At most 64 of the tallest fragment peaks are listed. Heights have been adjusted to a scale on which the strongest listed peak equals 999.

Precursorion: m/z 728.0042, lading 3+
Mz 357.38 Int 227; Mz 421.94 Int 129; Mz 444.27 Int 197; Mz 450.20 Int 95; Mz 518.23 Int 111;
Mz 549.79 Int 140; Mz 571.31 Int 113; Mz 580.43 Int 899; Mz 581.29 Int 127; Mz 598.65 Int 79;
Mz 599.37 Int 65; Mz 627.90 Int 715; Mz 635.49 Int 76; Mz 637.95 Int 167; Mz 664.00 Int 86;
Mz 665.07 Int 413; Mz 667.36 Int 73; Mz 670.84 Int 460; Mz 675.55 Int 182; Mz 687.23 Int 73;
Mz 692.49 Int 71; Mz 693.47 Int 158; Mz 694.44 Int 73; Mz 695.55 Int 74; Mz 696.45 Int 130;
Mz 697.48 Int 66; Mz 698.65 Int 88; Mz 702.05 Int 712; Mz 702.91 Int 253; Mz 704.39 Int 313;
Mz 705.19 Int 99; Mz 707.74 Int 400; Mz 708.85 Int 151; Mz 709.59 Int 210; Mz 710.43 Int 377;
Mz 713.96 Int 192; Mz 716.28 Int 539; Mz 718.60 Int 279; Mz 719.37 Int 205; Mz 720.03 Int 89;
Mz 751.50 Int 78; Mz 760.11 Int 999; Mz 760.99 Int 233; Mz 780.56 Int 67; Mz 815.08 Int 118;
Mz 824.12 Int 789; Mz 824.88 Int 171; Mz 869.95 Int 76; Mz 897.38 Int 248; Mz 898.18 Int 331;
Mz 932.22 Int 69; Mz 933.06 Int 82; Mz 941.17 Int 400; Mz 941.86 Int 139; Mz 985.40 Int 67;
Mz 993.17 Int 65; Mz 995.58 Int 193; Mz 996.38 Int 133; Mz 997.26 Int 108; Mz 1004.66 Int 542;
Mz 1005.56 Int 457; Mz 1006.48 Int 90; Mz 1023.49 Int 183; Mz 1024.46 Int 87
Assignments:
- 444.27: y4
- 357.38: y6 2+
- 421.94: y7 2+
- 580.43: y10 2+
- 637.95: y11 2+
- 760.11: y13 2+
- 824.12: y14 2+
- 549.79: y14 3+
- 897.38: y15 2+
- 941.17: y16 2+
- 627.90: y16 3+
- 704.39: y18 3+
- 1023.49: b9
- 869.95: b15 2+
- 1004.66: b18 2+
- 696.45: y6-NH3
- 518.23: b5-H2O
- 670.84: b12 2+ or y17 3+
- 697.48: y6-NH3 13C
- 1024.46: b9 13C
Plausible peptides:
#1 ATESFKDEDTSEELRPGDR, 99%
Chemical formula: C89H140N26O38 | Calculated mass: 2180.9822 Da | Error: +3.9 ppm | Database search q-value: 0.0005 | Precursor neutral mass: 2180.991 Da | Residues whose order the peaks leave open: T2-E3, D7-E8, T10-E12, L14-R15, P16-D18

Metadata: Source species: Magallana gigas. Experimental condition: material: gill mitochondria; extract: phosphoprotein-enriched mitochondrial proteins. Protease for the digest: trypsin. Fragment tolerance: 0.5 m/z.